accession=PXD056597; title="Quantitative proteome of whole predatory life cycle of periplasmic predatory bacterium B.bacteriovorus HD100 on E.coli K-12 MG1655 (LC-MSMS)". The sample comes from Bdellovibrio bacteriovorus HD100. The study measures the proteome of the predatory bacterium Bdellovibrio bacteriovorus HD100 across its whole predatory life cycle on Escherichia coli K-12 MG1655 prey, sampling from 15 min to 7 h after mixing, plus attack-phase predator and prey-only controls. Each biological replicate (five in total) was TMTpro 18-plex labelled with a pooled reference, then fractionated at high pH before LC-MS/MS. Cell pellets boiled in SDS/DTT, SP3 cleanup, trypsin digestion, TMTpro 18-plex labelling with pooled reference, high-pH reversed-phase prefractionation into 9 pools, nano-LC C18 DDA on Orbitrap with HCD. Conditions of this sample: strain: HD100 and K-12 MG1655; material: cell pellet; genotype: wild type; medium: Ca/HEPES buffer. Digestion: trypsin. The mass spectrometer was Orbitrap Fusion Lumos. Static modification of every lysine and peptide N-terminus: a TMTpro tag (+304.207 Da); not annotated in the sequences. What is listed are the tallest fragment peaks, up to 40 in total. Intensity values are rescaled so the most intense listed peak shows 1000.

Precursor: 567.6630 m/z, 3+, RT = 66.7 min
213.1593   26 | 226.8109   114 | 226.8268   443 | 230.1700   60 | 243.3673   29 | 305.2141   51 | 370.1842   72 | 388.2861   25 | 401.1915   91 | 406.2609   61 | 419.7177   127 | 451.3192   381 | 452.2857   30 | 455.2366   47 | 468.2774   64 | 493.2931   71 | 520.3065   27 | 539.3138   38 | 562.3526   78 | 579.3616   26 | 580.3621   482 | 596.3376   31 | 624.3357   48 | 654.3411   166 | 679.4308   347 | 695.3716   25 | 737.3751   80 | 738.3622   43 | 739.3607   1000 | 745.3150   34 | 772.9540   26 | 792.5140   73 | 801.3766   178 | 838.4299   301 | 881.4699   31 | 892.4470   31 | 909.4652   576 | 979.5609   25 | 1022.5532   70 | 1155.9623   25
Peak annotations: {"451.3192": "y1", "580.3621": "y2", "679.4308": "y3", "792.5140": "y4", "406.2609": "b1", "493.2931": "b2", "624.3357": "b3", "739.3607": "b4", "838.4299": "b5", "909.4652": "b6", "1022.5532": "b7", "562.3526": "y2-H2O", "596.3376": "a3", "881.4699": "a6", "213.1593": "int. IV", "305.2141": "intact tag"}
Candidates, best first:
* TSMDVAIVEK - 0.99
PTMs: only the fixed ones
Molecular formula: C62[13C]14H131N13[15N]4O23S
Calculated mass: 1699.9676 Da
Precursor error: -0.2 ppm
Bonds covered: 9 of 9
Taxon: Bdellovibrio bacteriovorus